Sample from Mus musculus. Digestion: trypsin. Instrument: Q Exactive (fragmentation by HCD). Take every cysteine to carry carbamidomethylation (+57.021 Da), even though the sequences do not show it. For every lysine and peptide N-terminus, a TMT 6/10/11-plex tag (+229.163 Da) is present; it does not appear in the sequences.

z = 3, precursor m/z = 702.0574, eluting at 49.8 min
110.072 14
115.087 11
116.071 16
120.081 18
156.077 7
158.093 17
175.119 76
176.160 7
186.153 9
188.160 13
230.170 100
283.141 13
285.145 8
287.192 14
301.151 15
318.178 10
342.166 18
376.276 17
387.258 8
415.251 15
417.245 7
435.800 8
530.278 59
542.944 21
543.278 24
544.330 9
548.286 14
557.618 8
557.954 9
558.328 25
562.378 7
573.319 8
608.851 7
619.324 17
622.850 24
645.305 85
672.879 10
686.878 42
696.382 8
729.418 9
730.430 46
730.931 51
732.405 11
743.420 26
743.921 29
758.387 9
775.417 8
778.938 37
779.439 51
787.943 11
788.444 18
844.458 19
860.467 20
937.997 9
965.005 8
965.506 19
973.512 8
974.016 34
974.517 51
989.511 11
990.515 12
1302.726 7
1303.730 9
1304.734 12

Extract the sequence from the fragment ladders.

Precursor m/z = 702.0574, charge = 3+, neutral mass = 2103.150 Da.

Take water plus a proton (19.018) as the start and read the y series from the C-terminus:
y1 175.119: +156.101 = R
y2 318.178: +143.059 = E(+14.02)
y3 417.245: +99.067 = V
y4 548.286: +131.041 = M
y5 619.324: +71.038 = A
y6 732.405: +113.081 = L/I
y7 860.467: +128.062 = Q
y8 989.511: +129.044 = E
The last y ion falls 1114.65 short of MH+, which corresponds to a gap, not read here

Reading from the N-terminal end, the b series starts at a proton (1.007):
b1 287.192: +286.185 = G with the terminal +229.16
b2 415.251: +128.059 = Q
b3 530.278: +115.027 = D
b4 645.305: +115.027 = D
b5 758.387: +113.082 = L/I

Joining the ladders at b 758.387 and y 989.511: 357.27 = K(+229.16)

The matching sequence is GQDDLKEQLAMVE(+14.02)R, which has a calculated mass of 2103.140 Da. The ladders do not distinguish L from I.

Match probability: 0.90
Fragment annotation: 158.093 y1-NH3+; 175.119 y1+; 230.170 intact tag; 287.192 b1+; 301.151 y2-NH3+; 318.178 y2+; 387.258 a2+; 415.251 b2+; 417.245 y3+; 530.278 b3+; 548.286 y4+; 558.328 b6++; 619.324 y5+; 622.850 b7++; 645.305 b4+; 686.878 b8++; 696.382 parent-NH3+++; 730.430 y10++; 730.931 y10++ isotope; 732.405 y6+; 743.420 b9++; 743.921 b9++ isotope; 758.387 b5+; 778.938 b10++; 779.439 b10++ isotope; 787.943 y11++; 788.444 y11++ isotope; 844.458 b11++; 860.467 y7+; 989.511 y8+; 990.515 y8+ isotope